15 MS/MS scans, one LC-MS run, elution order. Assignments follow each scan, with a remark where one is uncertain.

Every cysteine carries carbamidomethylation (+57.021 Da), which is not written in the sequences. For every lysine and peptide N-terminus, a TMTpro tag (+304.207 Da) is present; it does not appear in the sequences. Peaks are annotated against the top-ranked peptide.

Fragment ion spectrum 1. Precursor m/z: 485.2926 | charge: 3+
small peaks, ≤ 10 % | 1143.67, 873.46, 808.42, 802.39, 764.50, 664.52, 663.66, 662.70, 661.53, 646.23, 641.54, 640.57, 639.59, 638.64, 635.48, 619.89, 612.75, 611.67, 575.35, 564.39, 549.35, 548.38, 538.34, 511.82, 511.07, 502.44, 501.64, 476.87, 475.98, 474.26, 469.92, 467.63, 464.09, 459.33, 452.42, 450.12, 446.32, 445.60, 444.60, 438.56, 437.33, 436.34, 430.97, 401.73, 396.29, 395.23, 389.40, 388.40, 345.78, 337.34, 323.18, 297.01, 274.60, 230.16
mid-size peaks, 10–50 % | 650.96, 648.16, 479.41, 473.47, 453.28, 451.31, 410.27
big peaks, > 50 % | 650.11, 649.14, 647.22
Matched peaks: {"y1 +K": 451.31, "y2 +I": 564.39, "y3 +A": 635.48, "y4 +E": 764.50, "b2 +NR": 575.35, "b4++ +DE": 410.27, "b6++ +AI": 502.44, "precursor-H2O+++": 479.41, "y1 M+1": 452.42}
Peptide matches:
1. NRDEAIK - 80%

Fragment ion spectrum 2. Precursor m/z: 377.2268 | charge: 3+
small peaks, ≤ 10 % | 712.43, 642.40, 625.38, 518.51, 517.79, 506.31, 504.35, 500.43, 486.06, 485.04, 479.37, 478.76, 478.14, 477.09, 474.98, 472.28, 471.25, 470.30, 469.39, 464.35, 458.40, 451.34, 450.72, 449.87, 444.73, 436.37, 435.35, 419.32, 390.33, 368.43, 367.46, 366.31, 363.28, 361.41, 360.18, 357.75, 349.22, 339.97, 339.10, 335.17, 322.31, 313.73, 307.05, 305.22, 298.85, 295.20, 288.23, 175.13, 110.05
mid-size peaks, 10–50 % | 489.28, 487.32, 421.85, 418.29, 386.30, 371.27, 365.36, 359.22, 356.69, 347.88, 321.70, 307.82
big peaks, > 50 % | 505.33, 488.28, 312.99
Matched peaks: {"y1 +R": 175.13, "y2 +L": 288.23, "y3 +A": 359.22, "y4 +E": 488.28, "y5 +H": 625.38, "y5++": 312.99, "y6 +S": 712.43, "y6++": 356.69, "b1 +L": 418.29, "b2 +S": 505.33, "b3 +H": 642.40, "b3++": 321.70, "b4++ +E": 386.30, "b5++ +A": 421.85, "y6-H2O++": 347.88, "b2-H2O": 487.32, "a1": 390.33, "precursor-H2O+++": 371.27, "imm. H": 110.05, "y3 M+1": 360.18, "b1 M+1": 419.32, "y4 M+1": 489.28, "b2 M+1": 506.31}
Peptide matches:
1. LSHEALR - 99%

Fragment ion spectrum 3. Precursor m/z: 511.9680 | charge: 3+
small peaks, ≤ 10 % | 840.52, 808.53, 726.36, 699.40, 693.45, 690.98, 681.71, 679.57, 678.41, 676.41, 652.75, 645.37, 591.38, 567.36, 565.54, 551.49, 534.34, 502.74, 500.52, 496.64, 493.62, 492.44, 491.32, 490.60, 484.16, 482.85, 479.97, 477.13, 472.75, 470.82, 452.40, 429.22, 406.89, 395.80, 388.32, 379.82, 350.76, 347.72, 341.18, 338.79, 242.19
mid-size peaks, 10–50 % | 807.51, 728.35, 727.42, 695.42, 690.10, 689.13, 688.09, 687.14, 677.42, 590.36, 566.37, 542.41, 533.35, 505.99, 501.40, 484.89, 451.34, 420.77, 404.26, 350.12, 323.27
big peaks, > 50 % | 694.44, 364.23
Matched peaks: {"y1 +K": 451.34, "y2 +D": 566.37, "y3 +Q": 694.44, "y4 +I": 807.51, "y5++ +H": 472.75, "y6++ +G": 501.40, "b2 +VE": 533.35, "b3 +G": 590.36, "b4 +H": 727.42, "b4++": 364.23, "b5 +I": 840.52, "b5++": 420.77, "b6++ +Q": 484.89, "b7++ +D": 542.41, "y3-H2O": 676.41, "y3-NH3": 677.42, "b1 or y4++": 404.26, "precursor-H2O+++": 505.99, "y1 M+1": 452.40, "b2 M+1": 534.34, "y2 M+1": 567.36, "b3 M+1": 591.38, "y3-NH3 M+1": 678.41, "y3 M+1": 695.42, "b4 M+1": 728.35, "y4 M+1": 808.53}
Peptide matches:
1. VEGHIQDK - 99%

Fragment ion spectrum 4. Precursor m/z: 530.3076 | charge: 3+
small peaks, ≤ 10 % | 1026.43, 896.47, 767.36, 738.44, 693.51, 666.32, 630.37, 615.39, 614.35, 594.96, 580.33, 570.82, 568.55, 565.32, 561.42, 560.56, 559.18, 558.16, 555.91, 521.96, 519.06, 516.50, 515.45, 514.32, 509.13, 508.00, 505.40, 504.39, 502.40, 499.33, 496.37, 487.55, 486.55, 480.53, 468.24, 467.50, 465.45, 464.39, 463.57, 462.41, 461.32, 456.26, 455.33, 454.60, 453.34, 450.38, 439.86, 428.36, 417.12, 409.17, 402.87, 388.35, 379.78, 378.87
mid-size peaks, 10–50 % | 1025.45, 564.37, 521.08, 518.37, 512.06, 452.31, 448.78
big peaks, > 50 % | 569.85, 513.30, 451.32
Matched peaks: {"y1 +K": 451.32, "y2 +L": 564.37, "y3 +E": 693.51, "b1 +Y": 468.24, "b3 +PT": 666.32, "b4 +T": 767.36, "b5 +E": 896.47, "b5++": 448.78, "b6 +E": 1025.45, "b7++ +L": 569.85, "b5-H2O++": 439.86, "y1 M+1": 452.31, "b6 M+1": 1026.43}
Peptide matches:
1. YPTTEELK - 99%

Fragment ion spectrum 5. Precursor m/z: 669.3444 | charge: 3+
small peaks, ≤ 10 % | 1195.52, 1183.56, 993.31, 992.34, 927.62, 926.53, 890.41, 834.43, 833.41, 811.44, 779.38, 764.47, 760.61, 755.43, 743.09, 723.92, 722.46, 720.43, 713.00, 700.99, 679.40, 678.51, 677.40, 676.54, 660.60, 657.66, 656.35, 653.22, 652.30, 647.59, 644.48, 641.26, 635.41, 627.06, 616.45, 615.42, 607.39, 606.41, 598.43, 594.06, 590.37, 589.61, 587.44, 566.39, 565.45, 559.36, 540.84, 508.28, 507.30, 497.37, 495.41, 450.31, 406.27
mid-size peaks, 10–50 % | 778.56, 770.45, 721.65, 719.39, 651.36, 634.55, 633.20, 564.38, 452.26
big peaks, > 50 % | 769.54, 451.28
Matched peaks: {"y1 +K": 451.28, "y2 +I": 564.38, "y3 +S": 651.36, "y4 +C": 811.44, "y5 +D": 926.53, "y7++ +CS": 587.44, "y9++ +LN": 700.99, "b3 +DSV": 606.41, "b4 +L": 719.39, "b5 +N": 833.41, "b8 +CSD": 1195.52, "b8++": 598.43, "b9++ +C": 678.51, "b10++ +S": 721.65, "b11++ +I": 778.56, "b10-H2O++": 713.00, "b11-H2O++": 769.54, "y1 M+1": 452.26, "y2 M+1": 565.45, "b3 M+1": 607.39, "y3 M+1": 652.30, "b4 M+1": 720.43, "b5 M+1": 834.43}
Peptide matches:
1. DSVLNCSDCSIK - 99%

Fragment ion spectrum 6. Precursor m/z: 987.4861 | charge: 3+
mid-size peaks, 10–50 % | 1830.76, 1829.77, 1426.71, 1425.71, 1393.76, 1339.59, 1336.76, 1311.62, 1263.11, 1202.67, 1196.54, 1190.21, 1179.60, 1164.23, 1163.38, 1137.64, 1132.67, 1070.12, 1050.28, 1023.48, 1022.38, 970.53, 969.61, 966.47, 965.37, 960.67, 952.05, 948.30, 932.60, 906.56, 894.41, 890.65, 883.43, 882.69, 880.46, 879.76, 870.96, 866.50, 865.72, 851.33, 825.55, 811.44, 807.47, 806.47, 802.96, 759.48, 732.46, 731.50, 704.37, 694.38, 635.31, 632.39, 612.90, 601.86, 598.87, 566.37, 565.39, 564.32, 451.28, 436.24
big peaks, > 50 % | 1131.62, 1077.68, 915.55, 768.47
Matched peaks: {"y3 +FNR": 436.24, "y4 +Q": 564.32, "y5 +A": 635.31, "y7 +DT": 851.33, "y8 +N": 965.37, "y10 +TL": 1179.60, "y11 +C": 1339.59, "y13++ +PV": 768.47, "y14++ +N": 825.55, "y17++ +NSS": 969.61, "b3 +DLV": 632.39, "b4 +V": 731.50, "b5 +Y": 894.41, "b6 +E": 1023.48, "b7 +N": 1137.64, "b9 +SS": 1311.62, "b10 +N": 1425.71, "b12++ +PV": 811.44, "b20++": 1263.11, "b21++ +F": 1336.76, "b22++ +N": 1393.76, "y13-H2O++": 759.48, "y17-H2O++": 960.67, "b13-H2O++": 882.69, "b19-H2O++": 1190.21, "a5": 866.50, "b4 M+1": 732.46, "y8 M+1": 966.47, "b10 M+1": 1426.71}
Peptide matches:
1. DLVVYENSSNPVCTLNDTAQFNR - 99%

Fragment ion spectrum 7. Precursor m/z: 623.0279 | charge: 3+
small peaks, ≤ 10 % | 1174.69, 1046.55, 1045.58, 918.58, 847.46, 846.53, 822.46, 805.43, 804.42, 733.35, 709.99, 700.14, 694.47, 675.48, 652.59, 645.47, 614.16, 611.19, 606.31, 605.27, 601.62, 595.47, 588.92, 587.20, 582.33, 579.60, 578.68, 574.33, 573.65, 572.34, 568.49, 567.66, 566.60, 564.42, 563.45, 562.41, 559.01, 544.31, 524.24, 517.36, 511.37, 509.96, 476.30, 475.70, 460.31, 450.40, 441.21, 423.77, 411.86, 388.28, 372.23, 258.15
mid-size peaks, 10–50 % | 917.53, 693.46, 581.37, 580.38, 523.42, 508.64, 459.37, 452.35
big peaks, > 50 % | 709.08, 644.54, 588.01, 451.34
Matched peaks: {"y1 +K": 451.34, "y2 +E": 580.38, "y3 +L": 693.46, "y4 +E": 822.46, "y5++ +Q": 475.70, "y6++ +A": 511.37, "b4": 733.35, "b5 +L": 846.53, "b5++": 423.77, "b6 +A": 917.53, "b6++": 459.37, "b7 +Q": 1045.58, "b7++": 523.42, "b8 +E": 1174.69, "b8++": 588.01, "b9++ +L": 644.54, "b10++ +E": 709.08, "y2-H2O": 562.41, "y3-H2O": 675.48, "y1 M+1": 452.35, "y2-H2O M+1": 563.45, "y2 M+1": 581.37, "y3 M+1": 694.47, "b5 M+1": 847.46, "b6 M+1": 918.58, "b7 M+1": 1046.55}
Peptide matches:
1. ALEDLAQELEK - 99%

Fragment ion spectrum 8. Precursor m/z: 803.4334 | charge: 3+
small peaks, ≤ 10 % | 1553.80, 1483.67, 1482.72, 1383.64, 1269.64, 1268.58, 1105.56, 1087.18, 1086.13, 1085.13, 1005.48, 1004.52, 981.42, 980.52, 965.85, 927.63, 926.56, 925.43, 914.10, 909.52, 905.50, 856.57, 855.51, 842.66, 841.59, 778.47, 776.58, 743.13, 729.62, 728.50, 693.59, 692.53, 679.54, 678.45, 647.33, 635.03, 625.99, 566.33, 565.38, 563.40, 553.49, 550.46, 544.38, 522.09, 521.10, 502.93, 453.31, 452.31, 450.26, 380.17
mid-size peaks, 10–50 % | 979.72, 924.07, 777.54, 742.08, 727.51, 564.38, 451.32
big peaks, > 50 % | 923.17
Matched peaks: {"y1 +K": 451.32, "y2 +I": 564.38, "y3 +Y": 727.51, "y4 +Q": 855.51, "y5 +A": 926.56, "b6": 1004.52, "b7 +T": 1105.56, "b7++": 553.49, "b8++ +Y": 635.03, "b9 +D": 1383.64, "b9++": 692.53, "b10 +V": 1482.72, "b10++": 742.08, "b11 +A": 1553.80, "b11++": 777.54, "b12++ +Q": 841.59, "b13++ +Y": 923.17, "b14++ +I": 979.72, "b7-H2O++": 544.38, "b8-H2O++": 625.99, "y1 M+1": 452.31, "y2 M+1": 565.38, "y3 M+1": 728.50, "y4 M+1": 856.57, "b6 M+1": 1005.48, "b10 M+1": 1483.67}
Peptide matches:
1. DQVEEVTYDVAQYIK - 99%

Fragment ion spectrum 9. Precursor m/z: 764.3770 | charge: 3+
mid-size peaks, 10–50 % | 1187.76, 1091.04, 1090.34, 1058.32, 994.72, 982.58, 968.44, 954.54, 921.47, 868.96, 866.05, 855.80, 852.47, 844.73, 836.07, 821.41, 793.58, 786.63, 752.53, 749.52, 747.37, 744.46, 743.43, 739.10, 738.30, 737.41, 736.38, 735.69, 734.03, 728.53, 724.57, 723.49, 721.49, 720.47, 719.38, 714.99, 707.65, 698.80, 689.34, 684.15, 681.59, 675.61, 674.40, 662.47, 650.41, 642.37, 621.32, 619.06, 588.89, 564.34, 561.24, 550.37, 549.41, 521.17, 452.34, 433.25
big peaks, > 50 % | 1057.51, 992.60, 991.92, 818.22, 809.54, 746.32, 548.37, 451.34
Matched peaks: {"y3 +EER": 433.25, "y4 +Q": 561.24, "y5 +L": 674.40, "y6 +F": 821.41, "y7 +F": 968.44, "y12++": 720.47, "b5": 852.47, "b10++": 662.47, "b11++ +F": 735.69, "b12++ +F": 809.54, "b13++ +L": 866.05, "b15++ +QE": 994.72, "b4-H2O": 719.38}
Peptide matches:
1. FGDLDPSSAEFFLQEER - 90%

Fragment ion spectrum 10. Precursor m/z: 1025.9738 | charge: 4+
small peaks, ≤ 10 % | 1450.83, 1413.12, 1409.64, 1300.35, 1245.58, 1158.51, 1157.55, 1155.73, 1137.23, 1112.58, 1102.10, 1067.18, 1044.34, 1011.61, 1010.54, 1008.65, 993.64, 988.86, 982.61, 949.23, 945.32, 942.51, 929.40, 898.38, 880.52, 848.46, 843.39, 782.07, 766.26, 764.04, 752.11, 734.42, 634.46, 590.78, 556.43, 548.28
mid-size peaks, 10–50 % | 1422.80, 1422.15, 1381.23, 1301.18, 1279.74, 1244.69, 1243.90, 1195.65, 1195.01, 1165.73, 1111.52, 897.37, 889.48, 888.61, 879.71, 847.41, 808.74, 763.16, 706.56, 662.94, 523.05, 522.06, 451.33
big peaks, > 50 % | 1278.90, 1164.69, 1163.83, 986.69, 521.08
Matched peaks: {"y4": 548.28, "y7 +GYE": 897.37, "y8 +M(+15.99)": 1044.34, "y9 +I": 1157.55, "y12++ +EYI": 782.07, "y19++": 1163.83, "y20++ +C": 1243.90, "y21++ +L": 1300.35, "b2 +DT": 521.08, "b4 +VN": 734.42, "b5 +L": 847.41, "b6 +Y": 1010.54, "b7 +T": 1111.52, "b2 M+1": 522.06, "b5 M+1": 848.46, "y7 M+1": 898.38, "b7 M+1": 1112.58}
Peptide matches:
1. DTVNLYTSSGCLCPPLNVNEEYIIM(+15.99)GYEDEER - 90%

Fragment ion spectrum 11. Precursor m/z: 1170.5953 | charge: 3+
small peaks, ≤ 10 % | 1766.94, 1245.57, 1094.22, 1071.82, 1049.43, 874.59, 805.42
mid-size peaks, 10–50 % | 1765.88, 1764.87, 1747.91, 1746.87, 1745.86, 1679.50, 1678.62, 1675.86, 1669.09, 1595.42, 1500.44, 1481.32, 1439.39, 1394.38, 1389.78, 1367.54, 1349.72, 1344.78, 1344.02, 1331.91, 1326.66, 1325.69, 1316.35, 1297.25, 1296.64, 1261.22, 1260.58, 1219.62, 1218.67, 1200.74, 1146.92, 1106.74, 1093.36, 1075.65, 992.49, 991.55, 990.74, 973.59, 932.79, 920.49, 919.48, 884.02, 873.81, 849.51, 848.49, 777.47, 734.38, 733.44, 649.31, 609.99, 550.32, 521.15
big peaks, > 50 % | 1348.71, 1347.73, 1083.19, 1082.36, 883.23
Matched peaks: {"y4": 550.32, "y5 +V": 649.31, "y6 +Q": 777.47, "y7 +A": 848.49, "y8 +A": 919.48, "y10 +GV": 1075.65, "y12 +YS": 1325.69, "y16": 1764.87, "y16++": 883.23, "y17++ +V": 932.79, "y20++ +PSD": 1082.36, "y21++ +E": 1146.92, "y23++ +NL": 1260.58, "b5": 734.38, "b6 +A": 805.42, "b8 +SV": 991.55, "b10 +NL": 1218.67, "b10++": 609.99, "b11 +E": 1347.73, "b15": 1745.86, "b19++": 1093.36, "b24++": 1331.91, "b8-H2O": 973.59, "b10-H2O": 1200.74, "y7 M+1": 849.51, "y8 M+1": 920.49, "b8 M+1": 992.49, "b10 M+1": 1219.62, "y12 M+1": 1326.66, "b11 M+1": 1348.71, "b15 M+1": 1746.87}
Peptide matches:
1. DSVGAASVNLEPSDVPQDVYSGVAAQVEVFR - 90%

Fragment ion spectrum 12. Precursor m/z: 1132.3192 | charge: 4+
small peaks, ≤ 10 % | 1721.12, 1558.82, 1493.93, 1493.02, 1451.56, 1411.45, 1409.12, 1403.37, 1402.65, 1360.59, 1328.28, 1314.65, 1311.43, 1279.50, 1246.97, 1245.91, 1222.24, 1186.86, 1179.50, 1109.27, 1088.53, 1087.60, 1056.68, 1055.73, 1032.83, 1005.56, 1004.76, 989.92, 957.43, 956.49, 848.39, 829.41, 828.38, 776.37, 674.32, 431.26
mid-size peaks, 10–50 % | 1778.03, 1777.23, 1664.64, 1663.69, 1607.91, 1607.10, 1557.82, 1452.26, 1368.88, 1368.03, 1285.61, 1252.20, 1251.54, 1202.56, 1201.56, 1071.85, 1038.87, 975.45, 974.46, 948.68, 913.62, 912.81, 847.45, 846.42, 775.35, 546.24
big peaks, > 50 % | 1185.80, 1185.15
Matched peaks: {"y3 +QQR": 431.26, "y4 +D": 546.24, "y5 +Q": 674.32, "y6 +T": 775.35, "y7 +A": 846.42, "y8 +Q": 974.46, "y9 +I": 1087.60, "y10 +N": 1201.56, "y11 +I": 1314.65, "y32+++": 1245.91, "b14++": 948.68, "b16++ +LT": 1055.73, "b20++": 1311.43, "b21++ +L": 1368.03, "b22++ +S": 1411.45, "b23++ +Y": 1493.02, "b25++ +EV": 1607.10, "b26++ +I": 1663.69, "b28++ +NI": 1777.23, "y7-H2O": 828.38, "y8-H2O": 956.49, "y8-NH3": 957.43, "y6 M+1": 776.37, "y7 M+1": 847.45, "y8 M+1": 975.45, "y9 M+1": 1088.53, "y10 M+1": 1202.56}
Peptide matches:
1. LNLFTTDEEEEQAALTRPEELSYEVINIQATQDQQR - 90%

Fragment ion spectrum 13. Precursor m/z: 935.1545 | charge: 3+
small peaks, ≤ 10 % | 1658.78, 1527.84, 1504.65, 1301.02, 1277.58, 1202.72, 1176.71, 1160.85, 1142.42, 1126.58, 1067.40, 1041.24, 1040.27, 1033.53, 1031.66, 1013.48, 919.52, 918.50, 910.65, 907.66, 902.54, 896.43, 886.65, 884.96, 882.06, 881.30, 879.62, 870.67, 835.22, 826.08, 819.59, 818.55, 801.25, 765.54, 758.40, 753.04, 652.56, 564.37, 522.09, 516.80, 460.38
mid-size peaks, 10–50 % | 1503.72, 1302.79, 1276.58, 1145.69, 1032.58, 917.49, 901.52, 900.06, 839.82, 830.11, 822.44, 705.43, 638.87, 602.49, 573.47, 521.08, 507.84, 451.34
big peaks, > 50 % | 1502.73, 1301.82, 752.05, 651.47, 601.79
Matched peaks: {"y11": 1276.58, "y11++": 638.87, "y13 +PE": 1502.73, "y13++": 752.05, "y15 +GV": 1658.78, "y15++": 830.11, "y16++ +I": 886.65, "b4": 705.43, "b5 +I": 818.55, "b6 +T": 919.52, "b7 +I": 1032.58, "b7++": 516.80, "b8 +I": 1145.69, "b8++": 573.47, "b9 +G": 1202.72, "b9++": 601.79, "b10 +V": 1301.82, "b10++": 651.47, "b12 +PE": 1527.84, "y22-H2O++": 1176.71, "b6-H2O": 901.52, "b5 M+1": 819.59, "b6-H2O M+1": 902.54, "b7 M+1": 1033.53, "y11 M+1": 1277.58, "b10 M+1": 1302.79, "y13 M+1": 1503.72}
Peptide matches:
1. EGDVITIIGVPEPGWFEGELEGR - 90%

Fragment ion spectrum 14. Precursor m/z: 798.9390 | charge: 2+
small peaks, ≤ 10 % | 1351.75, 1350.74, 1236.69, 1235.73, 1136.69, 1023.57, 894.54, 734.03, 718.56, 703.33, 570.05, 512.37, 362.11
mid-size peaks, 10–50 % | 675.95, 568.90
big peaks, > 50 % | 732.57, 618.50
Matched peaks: {"y3 +DID": 362.11, "y6 +ELV": 703.33, "b5": 894.54, "b6 +E": 1023.57, "b7 +L": 1136.69, "b7++": 568.90, "b8 +V": 1235.73, "b9 +D": 1350.74, "b9++": 675.95, "b8 M+1": 1236.69, "b9 M+1": 1351.75}
Peptide matches:
1. LTFEVELVDID - 90%

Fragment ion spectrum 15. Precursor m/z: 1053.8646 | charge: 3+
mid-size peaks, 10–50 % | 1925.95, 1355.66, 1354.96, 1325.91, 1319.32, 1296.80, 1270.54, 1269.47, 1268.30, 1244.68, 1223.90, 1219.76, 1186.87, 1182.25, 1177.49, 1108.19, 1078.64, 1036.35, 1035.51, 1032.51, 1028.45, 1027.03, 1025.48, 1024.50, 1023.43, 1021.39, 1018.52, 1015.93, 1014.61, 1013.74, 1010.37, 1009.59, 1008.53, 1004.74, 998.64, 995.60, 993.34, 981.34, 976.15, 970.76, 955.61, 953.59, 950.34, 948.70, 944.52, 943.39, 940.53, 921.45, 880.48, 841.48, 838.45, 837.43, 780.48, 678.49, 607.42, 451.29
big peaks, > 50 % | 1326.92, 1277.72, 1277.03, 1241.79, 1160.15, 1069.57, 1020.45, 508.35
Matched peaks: {"y1 +K": 451.29, "y2 +G": 508.35, "y3 +V": 607.42, "y4 +A": 678.49, "y5 +Y": 841.48, "y6 +Y": 1004.74, "b8": 1177.49, "b14": 1925.95, "b16++ +TE": 1078.64, "b17++ +Y": 1160.15, "b18++ +Y": 1241.79, "b19++ +A": 1277.03, "b20++ +V": 1326.92, "b16-H2O++": 1069.57, "b19-H2O++": 1268.30}
Peptide matches:
1. LVTSLEDDFDEELDTEYYAVGK - 90%

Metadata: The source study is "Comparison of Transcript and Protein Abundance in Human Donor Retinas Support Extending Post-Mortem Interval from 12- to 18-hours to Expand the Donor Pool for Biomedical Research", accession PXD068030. Taxon: Homo sapiens. The sample: material: retina (macular punch inferior to fovea); mixed in multiplex: post-mortem interval 12 h and 18 h, 7 donors; fraction: high pH fraction 22% acetonitrile. The protease used was trypsin. Data were collected with CID fragmentation on Orbitrap Eclipse. Fragment m/z values are accurate only to about 0.5.